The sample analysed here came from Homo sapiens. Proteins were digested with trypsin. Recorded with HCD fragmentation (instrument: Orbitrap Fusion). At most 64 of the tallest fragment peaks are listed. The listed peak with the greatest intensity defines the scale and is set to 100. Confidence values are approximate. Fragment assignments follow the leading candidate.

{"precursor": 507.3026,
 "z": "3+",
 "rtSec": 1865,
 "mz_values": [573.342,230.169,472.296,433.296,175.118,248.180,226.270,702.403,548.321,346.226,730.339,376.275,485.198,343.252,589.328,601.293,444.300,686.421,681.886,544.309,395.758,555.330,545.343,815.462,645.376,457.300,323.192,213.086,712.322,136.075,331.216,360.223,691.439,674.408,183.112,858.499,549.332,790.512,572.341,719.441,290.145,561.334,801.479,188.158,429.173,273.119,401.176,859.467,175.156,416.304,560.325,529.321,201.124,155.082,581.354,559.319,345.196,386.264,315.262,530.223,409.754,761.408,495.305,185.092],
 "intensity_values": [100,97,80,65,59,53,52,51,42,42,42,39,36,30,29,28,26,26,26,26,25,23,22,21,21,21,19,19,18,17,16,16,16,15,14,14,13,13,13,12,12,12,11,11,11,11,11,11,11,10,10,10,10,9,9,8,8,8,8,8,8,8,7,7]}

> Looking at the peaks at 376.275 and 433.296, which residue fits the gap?
The gap amounts to 57.021; the matching residue is glycine (G) at residue mass 57.021.

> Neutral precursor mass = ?
Using (m/z − 1.00728) × 3, the mass is 1518.886 Da.

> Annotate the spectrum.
{"y1": 376.275, "y2": 433.296, "y3": 548.321, "y4": 645.376, "y4²⁺": 323.192, "y5": 702.403, "y6": 801.479, "b1": 386.264, "b2": 549.332, "b4": 719.441, "b4²⁺": 360.223, "b5²⁺": 409.754, "b8²⁺": 544.309, "b3-NH3": 589.328, "b6-NH3": 858.499, "imm. Y": 136.075, "tag ion": 230.169}

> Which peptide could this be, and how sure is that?
(+229.16)-RYGLVGPN(+0.98)GK(+229.16)
Assignment confidence: high, 99%

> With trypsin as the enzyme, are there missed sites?
1, on the C-terminal side of R1.